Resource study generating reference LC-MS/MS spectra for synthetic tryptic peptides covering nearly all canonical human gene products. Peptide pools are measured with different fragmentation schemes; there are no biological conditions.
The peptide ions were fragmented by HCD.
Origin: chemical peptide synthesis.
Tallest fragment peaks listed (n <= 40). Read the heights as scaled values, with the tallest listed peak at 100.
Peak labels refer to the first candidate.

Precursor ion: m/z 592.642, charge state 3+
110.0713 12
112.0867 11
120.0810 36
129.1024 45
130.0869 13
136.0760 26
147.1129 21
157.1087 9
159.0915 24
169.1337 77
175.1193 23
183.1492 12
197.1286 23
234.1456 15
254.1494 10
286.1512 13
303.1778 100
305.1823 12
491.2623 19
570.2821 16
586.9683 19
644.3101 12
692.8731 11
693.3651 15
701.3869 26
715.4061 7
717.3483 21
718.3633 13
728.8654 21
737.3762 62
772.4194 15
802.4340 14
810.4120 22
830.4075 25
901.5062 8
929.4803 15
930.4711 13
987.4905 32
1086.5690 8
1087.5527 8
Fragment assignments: y(1) +R = 175.12 | y(2) +Q = 303.18 | y(13)++ = 810.41 | b(5) = 570.28 | b(6) +F = 717.35 | b(12)++ = 737.38 | y(1)-H2O = 157.11 | y(2)-NH3 = 286.15 | y(5)-NH3 = 644.31 | b(12)-NH3++ = 728.87 | precursor-NH3+++ = 586.97 | Imm-R-NH3 = 112.09 | Imm-F = 120.08 | Imm-W = 159.09
Best candidate: RPMNAFIVWSRDQR (very likely, 90%)
Elemental formula: C78H122N26O20S | Matched intensity: 44% | Measured neutral mass: 1774.904 Da | Stretches of unproven order: P2-A5, I7-D12